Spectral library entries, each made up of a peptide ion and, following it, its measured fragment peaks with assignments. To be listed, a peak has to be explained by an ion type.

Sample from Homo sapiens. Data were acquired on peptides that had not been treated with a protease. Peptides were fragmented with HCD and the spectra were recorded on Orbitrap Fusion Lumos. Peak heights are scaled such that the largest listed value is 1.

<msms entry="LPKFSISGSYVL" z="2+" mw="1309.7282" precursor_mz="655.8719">
<mzs>1080.571 136.076 917.508 1062.561 231.170 899.497 1179.639 1052.577 132.102 450.252 686.423 235.143 540.790 531.785 773.455 573.341 459.257 830.479 120.081 183.149 263.139 226.154 1197.650 339.239 668.413 486.307 173.129 211.145 201.124 599.331 658.430 660.373 308.125 590.324 251.103 1151.651 223.108 555.328 1161.622</mzs>
<intensities>1.00 0.71 0.50 0.38 0.36 0.31 0.20 0.16 0.15 0.14 0.11 0.10 0.09 0.09 0.09 0.07 0.07 0.07 0.07 0.07 0.06 0.05 0.05 0.05 0.05 0.04 0.04 0.04 0.04 0.04 0.04 0.03 0.03 0.03 0.03 0.03 0.03 0.02 0.02</intensities>
<label>"b10" "imm(Y)" "b9" "b10-H2O" "y2" "b9-H2O" "b11" "a10" "y1" "b9-H2O++" "b6" "internal-YV-CO" "b10++" "b10-H2O++" "b7" "b5" "b9++" "b8" "imm(F)" "a2" "internal-YV" "internal-PK" "y11" "b3" "b6-H2O" "b4" "internal-SI-CO" "b2" "internal-SI" "y11++" "a6" "internal-PKFSIS" "internal-GSY" "b11++" "internal-SY" "a11" "internal-SY-CO" "b5-H2O" "b11-H2O"</label>
</msms>
Confidence in the match: near certain, 99%

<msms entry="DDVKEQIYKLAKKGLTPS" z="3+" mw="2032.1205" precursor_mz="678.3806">
<mzs>203.102 916.019 136.075 602.029 672.712 788.962 801.486 601.696 852.505 672.378 788.459 907.519 828.408 914.567 715.326 231.061 907.013 991.475 568.673 865.496 304.149 640.036 730.441 902.033 616.832 203.066 1042.661 723.943 780.451 330.130 587.271 458.289 457.787 771.926</mzs>
<intensities>1.00 0.56 0.39 0.30 0.27 0.23 0.23 0.22 0.22 0.19 0.19 0.17 0.16 0.13 0.11 0.11 0.11 0.10 0.10 0.10 0.09 0.08 0.07 0.07 0.06 0.06 0.06 0.06 0.05 0.05 0.05 0.05 0.05 0.05</intensities>
<label>"y2" "b16++" "imm(Y)" "y16+++ 13C" "precursor-NH3+++" "y14++ 13C" "y8" "y16+++" "y15++" "precursor-H2O+++" "y14++" "b16-H2O++ 13C" "b7" "y9" "b6" "b2" "b16-H2O++" "b8" "y15+++" "b15++" "y3" "y17+++" "y7" "y16++" "b10++" "a2" "y10" "y13++" "b13++" "b3" "b5" "y9++ 13C" "y9++" "b13-NH3++"</label>
</msms>
Confidence in the match: near certain, 99%